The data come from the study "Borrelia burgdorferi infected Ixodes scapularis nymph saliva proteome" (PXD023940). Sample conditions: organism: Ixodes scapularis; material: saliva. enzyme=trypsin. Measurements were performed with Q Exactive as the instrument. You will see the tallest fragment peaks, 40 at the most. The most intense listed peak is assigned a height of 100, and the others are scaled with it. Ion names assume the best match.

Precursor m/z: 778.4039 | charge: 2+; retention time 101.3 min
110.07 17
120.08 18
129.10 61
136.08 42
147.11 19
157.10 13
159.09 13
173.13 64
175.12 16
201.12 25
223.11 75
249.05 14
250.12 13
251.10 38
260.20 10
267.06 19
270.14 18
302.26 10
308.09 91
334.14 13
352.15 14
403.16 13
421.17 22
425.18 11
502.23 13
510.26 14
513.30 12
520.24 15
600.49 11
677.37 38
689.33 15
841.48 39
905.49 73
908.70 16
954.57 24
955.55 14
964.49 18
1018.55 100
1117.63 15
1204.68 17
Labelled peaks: 175.12 y1 +R | 677.37 y5 | 905.49 y7 +DL | 1117.63 y9 +VI | 251.10 b2 +SY | 352.15 b3 +T | 841.48 y7-CH4SO | 954.57 y8-CH4SO | 334.14 b3-H2O | 421.17 b4-H2O | 520.24 b5-H2O | 223.11 a2 | 136.08 Y immonium
Candidate peptides:
- SYTSVIDLEM(ox)ILR [firm]
Mods: oxidation on M10 | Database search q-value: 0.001 | Precursor neutral mass: 1554.793 Da